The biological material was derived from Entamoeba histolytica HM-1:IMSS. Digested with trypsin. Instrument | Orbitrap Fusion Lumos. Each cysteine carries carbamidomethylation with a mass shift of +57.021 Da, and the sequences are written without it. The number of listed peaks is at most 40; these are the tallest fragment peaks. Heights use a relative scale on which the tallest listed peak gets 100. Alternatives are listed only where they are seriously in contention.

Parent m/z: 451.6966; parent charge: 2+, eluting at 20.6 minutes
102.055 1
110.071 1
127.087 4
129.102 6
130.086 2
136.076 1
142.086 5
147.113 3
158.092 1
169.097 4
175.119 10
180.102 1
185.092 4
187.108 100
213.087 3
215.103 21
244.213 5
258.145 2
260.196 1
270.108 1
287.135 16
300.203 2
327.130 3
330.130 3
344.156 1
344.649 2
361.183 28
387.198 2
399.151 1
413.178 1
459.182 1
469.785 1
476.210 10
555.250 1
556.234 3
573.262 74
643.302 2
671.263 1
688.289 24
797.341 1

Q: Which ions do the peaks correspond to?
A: Imm-E at 102.06, y1-NH3+ at 158.09, y1+ at 175.12, internal-DP-CO at 185.09, a2+ at 187.11, internal-DP at 213.09, b2+ at 215.10, internal-PDG at 270.11, y5++ at 287.14, b3+ at 330.13, y3-NH3+ at 344.16, y6++ at 344.65, y3+ at 361.18, internal-PDGE at 399.15, y4-NH3+ at 459.18, y4+ at 476.21, y5-H2O+ at 555.25, y5-NH3+ at 556.23, y5+ at 573.26, y6-NH3+ at 671.26, y6+ at 688.29

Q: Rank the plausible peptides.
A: DVDPDGER [near certain]

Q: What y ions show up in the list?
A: y1, y3, y4, y5 and y6.